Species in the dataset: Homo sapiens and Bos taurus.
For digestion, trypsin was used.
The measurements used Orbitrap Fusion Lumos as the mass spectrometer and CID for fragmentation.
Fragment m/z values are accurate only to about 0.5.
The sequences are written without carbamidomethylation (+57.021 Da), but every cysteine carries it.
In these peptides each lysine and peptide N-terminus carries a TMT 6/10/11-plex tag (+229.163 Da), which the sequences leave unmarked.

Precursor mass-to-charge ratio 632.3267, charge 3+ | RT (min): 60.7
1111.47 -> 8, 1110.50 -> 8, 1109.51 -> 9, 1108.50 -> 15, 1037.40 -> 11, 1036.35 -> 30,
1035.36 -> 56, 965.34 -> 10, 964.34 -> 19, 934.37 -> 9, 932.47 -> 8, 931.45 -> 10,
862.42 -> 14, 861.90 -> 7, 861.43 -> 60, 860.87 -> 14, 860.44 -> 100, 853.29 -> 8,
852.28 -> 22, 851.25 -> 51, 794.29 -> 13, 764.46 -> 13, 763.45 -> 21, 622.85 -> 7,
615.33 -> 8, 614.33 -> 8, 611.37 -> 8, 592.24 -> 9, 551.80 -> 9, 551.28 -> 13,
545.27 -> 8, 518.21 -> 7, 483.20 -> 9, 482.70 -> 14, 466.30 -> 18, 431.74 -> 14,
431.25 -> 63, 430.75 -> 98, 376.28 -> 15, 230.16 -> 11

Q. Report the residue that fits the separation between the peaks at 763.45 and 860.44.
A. The residue matching the gap of 96.99 is proline (P), residue mass 97.05.

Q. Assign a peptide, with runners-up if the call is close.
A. CSDSDGLAPPQHLIR
Probability: 0.99

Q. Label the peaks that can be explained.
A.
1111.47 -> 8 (n/a), 1110.50 -> 8 (n/a), 1109.51 -> 9 (n/a), 1108.50 -> 15 (n/a), 1037.40 -> 11 (n/a), 1036.35 -> 30 (b8 M+1),
1035.36 -> 56 (b8), 965.34 -> 10 (b7 M+1), 964.34 -> 19 (b7), 934.37 -> 9 (n/a), 932.47 -> 8 (n/a), 931.45 -> 10 (y8),
862.42 -> 14 (n/a), 861.90 -> 7 (n/a), 861.43 -> 60 (n/a), 860.87 -> 14 (b14^2), 860.44 -> 100 (y7), 853.29 -> 8 (n/a),
852.28 -> 22 (b6 M+1), 851.25 -> 51 (b6), 794.29 -> 13 (b5), 764.46 -> 13 (y6 M+1), 763.45 -> 21 (y6), 622.85 -> 7 (n/a),
615.33 -> 8 (b10^2), 614.33 -> 8 (n/a), 611.37 -> 8 (n/a), 592.24 -> 9 (b3), 551.80 -> 9 (n/a), 551.28 -> 13 (y10^2),
545.27 -> 8 (n/a), 518.21 -> 7 (b8^2), 483.20 -> 9 (n/a), 482.70 -> 14 (b7^2), 466.30 -> 18 (y8^2), 431.74 -> 14 (n/a),
431.25 -> 63 (n/a), 430.75 -> 98 (y7^2), 376.28 -> 15 (n/a), 230.16 -> 11 (n/a)

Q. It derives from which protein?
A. Cellular tumor antigen p53 (TP53, P04637, Homo sapiens), residues 182 to 196.

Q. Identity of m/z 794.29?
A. m/z 794.29 is b5: the first 5 residues (CSDSD), charge 1+.

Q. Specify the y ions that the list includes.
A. y6, y7, y8 and y10.

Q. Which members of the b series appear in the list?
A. b3, b5, b6, b7, b8, b10 and b14.